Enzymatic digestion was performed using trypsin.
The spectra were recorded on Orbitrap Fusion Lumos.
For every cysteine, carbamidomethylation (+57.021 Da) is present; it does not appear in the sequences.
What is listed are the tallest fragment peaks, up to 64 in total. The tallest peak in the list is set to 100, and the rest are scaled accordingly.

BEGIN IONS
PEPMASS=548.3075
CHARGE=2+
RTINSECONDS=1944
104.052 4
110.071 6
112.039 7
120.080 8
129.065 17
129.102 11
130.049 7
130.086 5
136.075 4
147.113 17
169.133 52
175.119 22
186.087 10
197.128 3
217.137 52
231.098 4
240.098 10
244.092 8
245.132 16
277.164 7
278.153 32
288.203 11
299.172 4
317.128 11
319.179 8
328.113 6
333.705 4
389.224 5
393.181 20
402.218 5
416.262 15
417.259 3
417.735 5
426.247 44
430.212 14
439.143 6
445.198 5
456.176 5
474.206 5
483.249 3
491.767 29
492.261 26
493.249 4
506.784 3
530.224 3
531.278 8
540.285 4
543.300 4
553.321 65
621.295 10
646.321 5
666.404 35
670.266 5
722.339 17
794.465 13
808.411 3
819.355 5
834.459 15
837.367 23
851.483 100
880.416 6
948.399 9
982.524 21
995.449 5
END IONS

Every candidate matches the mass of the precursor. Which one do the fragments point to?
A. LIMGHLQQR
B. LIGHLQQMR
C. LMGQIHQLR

It's C: LMGQIHQLR. b and y ions matched in the spectrum: 3 for A, 3 for B and 16 for C.

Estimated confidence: 99%
Annotated peaks:
104.05  immonium M
110.07  immonium H
175.12  y1
186.09  int GQ
217.14  a2
245.13  b2
277.16  y4++
288.20  y2
299.17  int GQI
317.13  int MGQ
333.71  y5++
389.22  y6-NH3++
402.22  a4
416.26  y3
417.74  y7-NH3++
426.25  y7++
430.21  b4
483.25  y8-NH3++
491.77  y8++
543.30  b5
553.32  y4
666.40  y5
794.47  y6
808.41  b7
834.46  y7-NH3
851.48  y7
982.52  y8